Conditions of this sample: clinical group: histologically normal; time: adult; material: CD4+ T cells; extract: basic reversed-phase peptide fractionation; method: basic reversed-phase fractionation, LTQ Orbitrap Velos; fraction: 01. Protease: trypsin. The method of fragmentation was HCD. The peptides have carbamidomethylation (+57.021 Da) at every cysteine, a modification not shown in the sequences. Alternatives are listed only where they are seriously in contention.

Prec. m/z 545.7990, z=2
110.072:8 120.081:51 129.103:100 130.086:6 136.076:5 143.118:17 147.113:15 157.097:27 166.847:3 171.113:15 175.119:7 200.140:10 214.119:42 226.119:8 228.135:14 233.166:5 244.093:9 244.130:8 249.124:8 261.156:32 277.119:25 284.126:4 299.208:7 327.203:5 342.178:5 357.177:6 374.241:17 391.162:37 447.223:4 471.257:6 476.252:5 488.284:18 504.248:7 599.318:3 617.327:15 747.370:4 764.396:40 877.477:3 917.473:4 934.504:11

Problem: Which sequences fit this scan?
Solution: (+43.01)-LGIFENLNK
Reliability: almost certain

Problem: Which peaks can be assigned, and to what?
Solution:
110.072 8 n/a
120.081 51 Imm-F
129.103 100 a1+
130.086 6 y1-NH3+
136.076 5 n/a
143.118 17 internal-GI-CO
147.113 15 y1+
157.097 27 b1+
166.847 3 n/a
171.113 15 internal-GI
175.119 7 n/a
200.140 10 internal-NL-CO
214.119 42 b2+
226.119 8 n/a
228.135 14 internal-NL
233.166 5 n/a
244.093 9 internal-EN
244.130 8 y2-NH3+
249.124 8 internal-FE-CO
261.156 32 y2+
277.119 25 internal-FE
284.126 4 n/a
299.208 7 a3+
327.203 5 b3+
342.178 5 internal-NLN
357.177 6 internal-ENL
374.241 17 y3+
391.162 37 internal-FEN
447.223 4 internal-GIFE
471.257 6 y4-NH3+
476.252 5 n/a
488.284 18 y4+
504.248 7 internal-IFEN
599.318 3 y5-H2O+
617.327 15 y5+
747.370 4 y6-NH3+
764.396 40 y6+
877.477 3 y7+
917.473 4 y8-NH3+
934.504 11 y8+

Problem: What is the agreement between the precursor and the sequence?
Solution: Compared with the calculated m/z (545.7982), the error amounts to +1.5 ppm.

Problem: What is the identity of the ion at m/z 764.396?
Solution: m/z 764.396: y6+, the last 6 residues (FENLNK), charge 1+.

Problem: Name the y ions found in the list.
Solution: y1, y2, y3, y4, y5, y6, y7 and y8.

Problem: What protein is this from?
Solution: Phosphatidylinositol-3-phosphate phosphatase MTMR1 (MTMR1, Q13613), residues 194 to 202.